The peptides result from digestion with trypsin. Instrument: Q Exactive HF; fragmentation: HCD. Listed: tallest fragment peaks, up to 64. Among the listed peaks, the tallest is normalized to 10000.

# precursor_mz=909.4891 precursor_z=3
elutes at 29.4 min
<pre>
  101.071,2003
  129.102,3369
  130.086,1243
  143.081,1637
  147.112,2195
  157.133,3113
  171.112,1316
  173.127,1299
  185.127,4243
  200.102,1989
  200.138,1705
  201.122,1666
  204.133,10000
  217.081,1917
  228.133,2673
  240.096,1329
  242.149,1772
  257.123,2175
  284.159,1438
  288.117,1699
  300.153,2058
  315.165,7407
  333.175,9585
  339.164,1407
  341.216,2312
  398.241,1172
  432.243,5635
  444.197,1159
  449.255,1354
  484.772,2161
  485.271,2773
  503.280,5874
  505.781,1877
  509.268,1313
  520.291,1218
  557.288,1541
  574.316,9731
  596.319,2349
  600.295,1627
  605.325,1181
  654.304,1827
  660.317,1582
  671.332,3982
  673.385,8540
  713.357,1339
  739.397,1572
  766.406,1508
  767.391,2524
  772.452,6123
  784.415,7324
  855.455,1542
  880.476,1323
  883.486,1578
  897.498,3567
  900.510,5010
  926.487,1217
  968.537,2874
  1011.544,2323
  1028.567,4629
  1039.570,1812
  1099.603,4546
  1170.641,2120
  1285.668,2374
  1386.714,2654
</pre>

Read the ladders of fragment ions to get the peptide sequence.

Charge 3+ and m/z 909.4891 put the neutral mass of the precursor at 2725.445 Da.

Here is the y series, read from the C-terminus and starting from water plus a proton (19.018):
y1 147.112: +128.094 = K
y2 204.133: +57.021 = G
y3 333.175: +129.042 = E
y4 432.243: +99.068 = V
y5 503.280: +71.037 = A
y6 574.316: +71.036 = A
y7 673.385: +99.069 = V
y8 772.452: +99.067 = V
y9 900.510: +128.058 = Q
y10 1028.567: +128.057 = Q
y11 1099.603: +71.036 = A
y12 1170.641: +71.038 = A
y13 1285.668: +115.027 = D
y14 1386.714: +101.046 = T
Interval from the last y ion to the full peptide (MH+): 1339.74 = a gap, left open

Stepping through the b ions from the N-terminus, beginning from a proton (1.007):
b2 185.127: +184.120 = maybe A + L/I; order not shown
b3 300.153: +115.026 = D
b? 557.288: +257.135 = maybe A + W, or E + K, or R + T; order not shown
b? 671.332: +114.044 = N
b? 784.415: +113.083 = L/I
b? 897.498: +113.083 = L/I
b? 968.537: +71.039 = A
b? 1039.570: +71.033 = A

Joining the ladders at b 1039.570 and y 1386.714: 301.18 = a gap, left open

Reading, N- to C-terminus: [184.120 Da]D[257.135 Da]NLLAA[301.18 Da]TDAAQQVVAAVEGK (unresolved stretches are given as masses). L is written for L/I.

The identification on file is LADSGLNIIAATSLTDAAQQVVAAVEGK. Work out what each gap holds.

The gap of 184.120 is LA, calculated 184.121.
The gap of 257.135 is SGL, calculated 257.138.
The gap of 301.18 is TSL, calculated 301.164.
Peptide mass: 2725.450 Da (calculated).

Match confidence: very strong
Annotation:
101.071 → imm. Q
129.102 → y1-H2O
130.086 → y1-NH3
143.081 → int(AA)
147.112 → y1
157.133 → a2
171.112 → int(GL)
173.127 → int(SL-CO)
185.127 → b2
200.102 → int(AQ)
200.138 → int(LN-CO)
201.122 → int(SL)
204.133 → y2
217.081 → int(TD)
228.133 → int(LN)
242.149 → int(VAA)
257.123 → int(QQ)
288.117 → int(TDA)
300.153 → b3
315.165 → y3-H2O
333.175 → y3
341.216 → int(LNI)
432.243 → y4
485.271 → y5-H2O
503.280 → y5
505.781 → y10-H2O^2
557.288 → b6
574.316 → y6
654.304 → b7-NH3
671.332 → b7
673.385 → y7
766.406 → b8-H2O
767.391 → b8-NH3
772.452 → y8
784.415 → b8
880.476 → b9-NH3
883.486 → y9-NH3
897.498 → b9
900.510 → y9
968.537 → b10
1011.544 → y10-NH3
1028.567 → y10
1039.570 → b11
1099.603 → y11
1170.641 → y12
1285.668 → y13
1386.714 → y14